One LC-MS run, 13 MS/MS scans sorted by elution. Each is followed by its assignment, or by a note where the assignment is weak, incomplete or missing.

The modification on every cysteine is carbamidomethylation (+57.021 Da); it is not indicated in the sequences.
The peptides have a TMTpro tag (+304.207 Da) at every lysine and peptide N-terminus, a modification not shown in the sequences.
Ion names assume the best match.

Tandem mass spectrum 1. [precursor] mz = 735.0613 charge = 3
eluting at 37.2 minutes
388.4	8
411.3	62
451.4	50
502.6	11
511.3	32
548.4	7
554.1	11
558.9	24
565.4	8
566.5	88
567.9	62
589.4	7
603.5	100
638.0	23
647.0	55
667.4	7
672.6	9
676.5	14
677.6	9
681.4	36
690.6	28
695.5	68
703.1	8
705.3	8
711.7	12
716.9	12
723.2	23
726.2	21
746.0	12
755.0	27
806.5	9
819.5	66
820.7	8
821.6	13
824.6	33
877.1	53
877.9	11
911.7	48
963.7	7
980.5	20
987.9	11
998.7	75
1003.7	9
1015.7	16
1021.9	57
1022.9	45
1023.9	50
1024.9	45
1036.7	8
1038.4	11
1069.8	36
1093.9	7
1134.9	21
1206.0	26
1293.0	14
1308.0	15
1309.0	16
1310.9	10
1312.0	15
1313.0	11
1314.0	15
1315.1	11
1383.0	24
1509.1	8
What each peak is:
- 451.4: y1
- 566.5: y2
- 695.5: y3
- 824.6: y4
- 911.7: y5
- 998.7: y6
- 1069.8: y7
- 1383.0: y10
- 821.6: b5
- 411.3: b5^2
- 1021.9: b7
- 511.3: b7^2
- 1134.9: b8
- 567.9: b8^2
- 1206.0: b9
- 603.5: b9^2
- 1293.0: b10
- 647.0: b10^2
- 690.6: b11^2
- 1509.1: b12
- 755.0: b12^2
- 819.5: b13^2
- 877.1: b14^2
- 548.4: y2-H2O
- 1003.7: b7-H2O
- 502.6: b7-H2O^2
- 638.0: b10-H2O^2
- 1022.9: b7 isotope
Leading candidate: RASSDLSIASSEEDK, firm

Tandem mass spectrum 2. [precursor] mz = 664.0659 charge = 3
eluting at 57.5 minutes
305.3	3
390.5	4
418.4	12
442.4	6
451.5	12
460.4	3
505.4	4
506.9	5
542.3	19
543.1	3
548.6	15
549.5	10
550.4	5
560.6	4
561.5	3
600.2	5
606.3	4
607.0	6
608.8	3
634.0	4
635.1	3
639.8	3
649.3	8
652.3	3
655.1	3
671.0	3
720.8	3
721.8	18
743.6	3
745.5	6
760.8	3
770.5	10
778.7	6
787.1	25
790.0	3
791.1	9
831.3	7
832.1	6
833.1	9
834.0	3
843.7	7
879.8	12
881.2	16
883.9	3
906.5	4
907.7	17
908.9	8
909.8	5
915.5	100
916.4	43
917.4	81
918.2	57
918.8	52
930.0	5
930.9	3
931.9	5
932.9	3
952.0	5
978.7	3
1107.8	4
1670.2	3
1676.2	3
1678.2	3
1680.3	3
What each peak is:
- 451.5: y1
- 883.9: y2
- 442.4: y2^2
- 542.3: y4^2
- 607.0: y5^2
- 743.6: y7^2
- 787.1: y8^2
- 418.4: b1
- 505.4: b2
- 907.7: b5
- 978.7: b6
- 1107.8: b7
- 770.5: b8^2
- 390.5: a1
Leading candidate: ISCLEAEKK, firm

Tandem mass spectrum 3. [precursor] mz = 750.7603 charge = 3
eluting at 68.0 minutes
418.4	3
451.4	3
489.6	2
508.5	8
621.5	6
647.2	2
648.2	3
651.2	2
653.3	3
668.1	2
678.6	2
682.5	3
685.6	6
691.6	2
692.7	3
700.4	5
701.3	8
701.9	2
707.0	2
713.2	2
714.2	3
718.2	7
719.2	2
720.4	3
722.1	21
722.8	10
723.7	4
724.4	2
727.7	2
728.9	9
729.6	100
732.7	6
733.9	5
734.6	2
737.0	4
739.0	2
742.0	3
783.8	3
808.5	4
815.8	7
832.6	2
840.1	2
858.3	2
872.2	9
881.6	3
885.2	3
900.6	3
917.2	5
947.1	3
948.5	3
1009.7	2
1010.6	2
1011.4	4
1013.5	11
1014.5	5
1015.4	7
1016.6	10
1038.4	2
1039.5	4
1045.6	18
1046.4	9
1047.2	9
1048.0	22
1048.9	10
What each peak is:
- 451.4: y1
- 508.5: y2
- 621.5: y3
- 881.6: y5
- 722.1: y7^2
- 418.4: b1
- 808.5: b4
- 872.2: b9^2
Leading candidate: LM[Oxidation]QDKEEMIGK, good

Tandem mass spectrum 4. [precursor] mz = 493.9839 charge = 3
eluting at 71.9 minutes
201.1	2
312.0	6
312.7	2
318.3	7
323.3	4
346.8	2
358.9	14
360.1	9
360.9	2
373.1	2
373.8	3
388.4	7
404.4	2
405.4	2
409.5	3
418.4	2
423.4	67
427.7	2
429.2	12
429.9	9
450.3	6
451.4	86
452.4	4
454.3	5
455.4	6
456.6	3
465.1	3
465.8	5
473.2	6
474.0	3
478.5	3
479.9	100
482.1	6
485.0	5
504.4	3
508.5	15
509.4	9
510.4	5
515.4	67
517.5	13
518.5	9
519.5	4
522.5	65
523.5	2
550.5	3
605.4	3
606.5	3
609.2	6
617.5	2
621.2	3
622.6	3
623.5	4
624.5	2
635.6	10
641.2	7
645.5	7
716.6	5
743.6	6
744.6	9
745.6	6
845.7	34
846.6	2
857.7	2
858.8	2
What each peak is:
- 451.4: y1
- 522.5: y2
- 635.6: y3
- 404.4: b1
- 517.5: b2
- 645.5: b3
- 716.6: b4
- 358.9: b4^2
- 845.7: b5
- 423.4: b5^2
- 479.9: b6^2
- 515.4: b7^2
- 452.4: y1 isotope
- 523.5: y2 isotope
- 846.6: b5 isotope
Leading candidate: VLQAELAK, firm

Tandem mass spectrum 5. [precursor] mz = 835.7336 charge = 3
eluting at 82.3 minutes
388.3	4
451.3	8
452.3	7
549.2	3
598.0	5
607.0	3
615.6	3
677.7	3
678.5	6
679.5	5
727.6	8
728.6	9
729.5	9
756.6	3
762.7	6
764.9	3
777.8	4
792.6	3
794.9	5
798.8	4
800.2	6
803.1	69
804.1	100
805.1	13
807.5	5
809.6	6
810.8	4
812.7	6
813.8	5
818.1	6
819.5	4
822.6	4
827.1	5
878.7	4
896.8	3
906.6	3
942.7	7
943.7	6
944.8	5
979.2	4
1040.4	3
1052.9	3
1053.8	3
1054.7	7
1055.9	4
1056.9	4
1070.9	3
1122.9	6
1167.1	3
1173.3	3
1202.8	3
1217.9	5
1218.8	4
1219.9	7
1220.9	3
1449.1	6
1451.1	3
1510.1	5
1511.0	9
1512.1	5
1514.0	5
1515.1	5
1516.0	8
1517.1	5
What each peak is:
- 549.2: y4
- 807.5: y6
- 1040.4: b8
- 764.9: b14^2
Leading candidate: ASATCSSATAAASSGLEEWTSR, tentative

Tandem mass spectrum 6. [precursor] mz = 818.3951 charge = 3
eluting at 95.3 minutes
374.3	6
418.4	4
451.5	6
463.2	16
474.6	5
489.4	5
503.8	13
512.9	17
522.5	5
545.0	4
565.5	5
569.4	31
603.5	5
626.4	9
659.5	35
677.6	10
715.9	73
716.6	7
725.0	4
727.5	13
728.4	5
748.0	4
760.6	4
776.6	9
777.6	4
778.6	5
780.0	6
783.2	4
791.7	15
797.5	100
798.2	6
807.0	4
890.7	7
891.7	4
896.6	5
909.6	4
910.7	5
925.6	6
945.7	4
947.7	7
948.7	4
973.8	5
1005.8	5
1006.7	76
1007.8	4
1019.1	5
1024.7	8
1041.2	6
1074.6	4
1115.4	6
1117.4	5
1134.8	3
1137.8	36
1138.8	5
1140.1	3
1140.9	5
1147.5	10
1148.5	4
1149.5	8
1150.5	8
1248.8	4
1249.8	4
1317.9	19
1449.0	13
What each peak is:
- 374.3: y3
- 489.4: y4
- 626.4: y5
- 727.5: y6
- 1074.6: y9
- 603.5: y10^2
- 418.4: b1
- 677.6: b3
- 776.6: b4
- 890.7: b5
- 947.7: b6
- 1248.8: b8
- 1140.1: b17^2
- 659.5: b3-H2O
- 728.4: y6 isotope
- 777.6: b4 isotope
- 891.7: b5 isotope
- 948.7: b6 isotope
- 1249.8: b8 isotope
Leading candidate: IMQVNGWDMTM[Oxidation]VTHDQAR, fair; or IMQVNGWDM[Oxidation]TMVTHDQAR, speculative
The fragments leave the site open.

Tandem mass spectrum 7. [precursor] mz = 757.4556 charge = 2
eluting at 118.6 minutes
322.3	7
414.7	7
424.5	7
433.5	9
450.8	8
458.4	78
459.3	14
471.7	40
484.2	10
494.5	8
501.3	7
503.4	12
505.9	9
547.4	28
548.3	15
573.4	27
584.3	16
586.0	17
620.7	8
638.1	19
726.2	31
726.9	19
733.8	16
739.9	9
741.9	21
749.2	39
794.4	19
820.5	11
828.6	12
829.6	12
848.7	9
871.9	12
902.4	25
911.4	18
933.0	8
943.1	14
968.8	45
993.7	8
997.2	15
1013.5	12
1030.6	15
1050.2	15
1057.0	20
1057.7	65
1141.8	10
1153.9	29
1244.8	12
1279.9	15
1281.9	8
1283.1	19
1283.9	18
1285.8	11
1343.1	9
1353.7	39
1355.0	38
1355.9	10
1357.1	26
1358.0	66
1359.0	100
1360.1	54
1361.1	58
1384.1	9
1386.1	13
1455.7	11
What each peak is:
- 458.4: y4
- 573.4: y5
- 547.4: b3
- 828.6: b6
- 1141.8: a9
- 459.3: y4 isotope
Leading candidate: GANPLAIDLLGR, good

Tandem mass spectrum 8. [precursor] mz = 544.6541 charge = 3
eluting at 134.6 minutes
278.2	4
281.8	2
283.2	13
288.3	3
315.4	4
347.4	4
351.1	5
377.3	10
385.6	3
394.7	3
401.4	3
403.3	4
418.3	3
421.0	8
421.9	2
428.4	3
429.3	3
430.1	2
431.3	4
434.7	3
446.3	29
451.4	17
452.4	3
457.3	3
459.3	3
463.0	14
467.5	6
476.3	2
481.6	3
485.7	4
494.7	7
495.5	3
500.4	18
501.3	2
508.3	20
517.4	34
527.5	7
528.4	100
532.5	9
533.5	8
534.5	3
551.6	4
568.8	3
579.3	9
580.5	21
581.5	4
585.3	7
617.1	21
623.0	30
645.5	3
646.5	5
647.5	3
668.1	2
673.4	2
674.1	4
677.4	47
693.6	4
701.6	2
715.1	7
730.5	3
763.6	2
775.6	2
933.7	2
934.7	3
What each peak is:
- 288.3: y2
- 401.4: y3
- 645.5: y5
- 418.3: b1
- 421.0: b6-H2O^2
- 532.5: y4 or b2
Leading candidate: LNPASAEIMLLR, good

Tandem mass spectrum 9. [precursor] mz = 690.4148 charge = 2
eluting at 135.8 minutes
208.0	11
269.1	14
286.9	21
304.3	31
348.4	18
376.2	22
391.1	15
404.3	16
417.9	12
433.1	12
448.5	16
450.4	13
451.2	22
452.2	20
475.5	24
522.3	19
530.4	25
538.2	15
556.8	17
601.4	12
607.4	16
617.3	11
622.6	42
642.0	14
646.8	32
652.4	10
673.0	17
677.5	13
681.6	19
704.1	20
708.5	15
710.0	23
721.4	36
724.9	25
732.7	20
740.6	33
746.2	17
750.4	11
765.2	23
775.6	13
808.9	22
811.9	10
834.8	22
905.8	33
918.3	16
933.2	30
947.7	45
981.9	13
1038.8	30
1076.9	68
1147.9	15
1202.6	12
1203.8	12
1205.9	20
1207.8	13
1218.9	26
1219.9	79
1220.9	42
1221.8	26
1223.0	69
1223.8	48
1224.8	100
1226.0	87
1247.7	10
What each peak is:
- 304.3: y2
- 905.8: y7
- 475.5: b2
- 622.6: b3
- 834.8: b5
- 947.7: b6
- 1076.9: b7
- 1205.9: b8
- 348.4: a1
- 681.6: precursor-H2O^2
Leading candidate: AVFVLLEER, firm

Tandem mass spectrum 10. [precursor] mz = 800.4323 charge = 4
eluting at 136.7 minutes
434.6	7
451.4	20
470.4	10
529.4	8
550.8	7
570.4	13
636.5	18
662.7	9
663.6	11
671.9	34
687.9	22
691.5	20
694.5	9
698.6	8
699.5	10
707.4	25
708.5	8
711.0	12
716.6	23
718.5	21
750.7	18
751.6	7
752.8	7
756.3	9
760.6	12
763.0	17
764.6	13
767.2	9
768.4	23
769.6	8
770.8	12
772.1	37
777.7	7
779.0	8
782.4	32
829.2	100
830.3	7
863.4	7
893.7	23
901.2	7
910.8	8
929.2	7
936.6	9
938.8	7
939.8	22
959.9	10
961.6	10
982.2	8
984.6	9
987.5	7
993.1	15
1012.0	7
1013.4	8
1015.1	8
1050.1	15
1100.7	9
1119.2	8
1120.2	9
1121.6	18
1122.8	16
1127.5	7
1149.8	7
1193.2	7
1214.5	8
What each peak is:
- 529.4: y4
- 939.8: y8
- 470.4: y8^2
- 687.9: y12^2
- 716.6: y13^2
- 829.2: y16^2
- 893.7: y17^2
- 929.2: y18^2
- 993.1: y20^2
- 1050.1: y21^2
- 691.5: b3
- 987.5: b6
- 1100.7: b7
- 1214.5: b8
- 671.9: b10^2
- 961.6: b17^2
- 1121.6: b20-H2O^2
Leading candidate: EQEPAQLNGAAEPGAGPPQLPEALLLQR, good

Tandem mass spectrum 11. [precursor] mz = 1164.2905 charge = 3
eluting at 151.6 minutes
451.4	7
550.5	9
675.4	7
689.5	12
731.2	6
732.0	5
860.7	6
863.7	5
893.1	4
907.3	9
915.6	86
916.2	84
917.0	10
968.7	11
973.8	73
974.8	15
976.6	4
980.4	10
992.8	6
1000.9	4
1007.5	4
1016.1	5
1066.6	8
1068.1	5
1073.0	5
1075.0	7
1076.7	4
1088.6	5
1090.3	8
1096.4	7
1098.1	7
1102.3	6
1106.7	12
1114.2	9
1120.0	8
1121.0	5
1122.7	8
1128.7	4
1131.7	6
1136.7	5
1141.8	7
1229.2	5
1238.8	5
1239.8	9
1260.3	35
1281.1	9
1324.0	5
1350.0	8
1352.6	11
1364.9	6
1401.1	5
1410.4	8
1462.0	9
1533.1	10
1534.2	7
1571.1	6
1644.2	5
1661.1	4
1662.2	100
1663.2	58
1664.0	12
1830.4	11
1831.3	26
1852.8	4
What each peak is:
- 451.4: y1
- 968.7: y7
- 1281.1: y10
- 1830.4: y15
- 915.6: y15^2
- 980.4: y16^2
- 860.7: b5
- 973.8: b6
- 1462.0: b10
- 1533.1: b11
- 1662.2: b12
- 992.8: b15^2
- 863.7: y6-H2O
- 1644.2: b12-H2O
- 974.8: b6 isotope
- 1534.2: b11 isotope
- 1663.2: b12 isotope
Leading candidate: IQENALPM[Oxidation]MLAEPPQNLIAQSQSGTGK, tentative; or IQENALPMM[Oxidation]LAEPPQNLIAQSQSGTGK, tentative
The fragments leave the site open.

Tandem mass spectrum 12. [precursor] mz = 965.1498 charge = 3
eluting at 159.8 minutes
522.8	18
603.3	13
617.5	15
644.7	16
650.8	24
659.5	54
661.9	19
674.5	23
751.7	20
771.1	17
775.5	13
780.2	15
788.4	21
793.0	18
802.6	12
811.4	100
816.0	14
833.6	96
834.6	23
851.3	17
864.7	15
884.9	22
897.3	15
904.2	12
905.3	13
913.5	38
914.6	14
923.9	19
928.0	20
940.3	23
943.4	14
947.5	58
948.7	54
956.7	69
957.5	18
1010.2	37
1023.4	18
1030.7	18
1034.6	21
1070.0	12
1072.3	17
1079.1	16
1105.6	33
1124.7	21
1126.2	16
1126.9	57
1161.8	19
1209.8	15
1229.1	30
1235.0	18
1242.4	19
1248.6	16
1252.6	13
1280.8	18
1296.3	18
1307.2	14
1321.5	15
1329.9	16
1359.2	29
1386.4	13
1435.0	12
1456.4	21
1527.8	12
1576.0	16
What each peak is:
- 659.5: y6
- 788.4: y7
- 956.7: y9
- 1126.9: y11
- 833.6: b5
- 947.5: b6
- 1248.6: b9
- 884.9: b13^2
- 904.2: b14-H2O^2
- 834.6: b5 isotope
Leading candidate: GMQVINPM[Oxidation]GWDAFGLPAENAAVER, good

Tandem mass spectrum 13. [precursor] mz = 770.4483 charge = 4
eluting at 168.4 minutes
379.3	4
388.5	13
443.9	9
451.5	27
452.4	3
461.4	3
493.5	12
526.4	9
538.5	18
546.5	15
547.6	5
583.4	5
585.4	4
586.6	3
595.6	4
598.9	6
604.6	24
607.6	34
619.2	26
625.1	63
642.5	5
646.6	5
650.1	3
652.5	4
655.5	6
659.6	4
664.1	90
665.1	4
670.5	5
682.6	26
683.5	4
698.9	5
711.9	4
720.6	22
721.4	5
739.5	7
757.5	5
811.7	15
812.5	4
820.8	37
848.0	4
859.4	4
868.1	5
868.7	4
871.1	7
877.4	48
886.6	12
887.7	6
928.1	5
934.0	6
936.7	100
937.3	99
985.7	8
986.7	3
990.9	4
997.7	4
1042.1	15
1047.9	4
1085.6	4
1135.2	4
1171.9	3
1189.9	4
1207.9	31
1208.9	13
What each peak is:
- 451.5: y1
- 538.5: y2
- 682.6: y4
- 811.7: y5
- 997.7: y7
- 1207.9: y9
- 604.6: y9^2
- 820.8: y10^2
- 877.4: y11^2
- 990.9: y13^2
- 1047.9: y14^2
- 642.5: b3
- 886.6: b5
- 443.9: b5^2
- 985.7: b6
- 493.5: b6^2
- 664.1: b9^2
- 720.6: b10^2
- 936.7: b11^2
- 1042.1: b13^2
- 1189.9: y9-H2O
- 607.6: b8^2 or y3-H2O
- 452.4: y1 isotope
- 683.5: y4 isotope
- 812.5: y5 isotope
- 887.7: b5 isotope
- 986.7: b6 isotope
- 1208.9: y9 isotope
Leading candidate: SYSMIVNNLLKPISVEGSSK, firm

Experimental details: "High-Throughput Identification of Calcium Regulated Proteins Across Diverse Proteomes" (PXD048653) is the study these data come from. Species of origin: Homo sapiens. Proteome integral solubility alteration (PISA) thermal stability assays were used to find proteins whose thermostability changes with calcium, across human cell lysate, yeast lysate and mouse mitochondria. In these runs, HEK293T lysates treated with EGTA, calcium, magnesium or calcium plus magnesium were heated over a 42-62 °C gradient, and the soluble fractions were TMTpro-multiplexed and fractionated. Recorded for this sample: strain: HEK293T; material: cell lysate, soluble fraction after heating; treatment: thermal gradient 42-62 °C (PISA). Digestion protease: trypsin. Instrument used: Orbitrap Eclipse. Fragmentation used: CID. Low-resolution MS/MS; allow 0.5 m/z on fragment masses.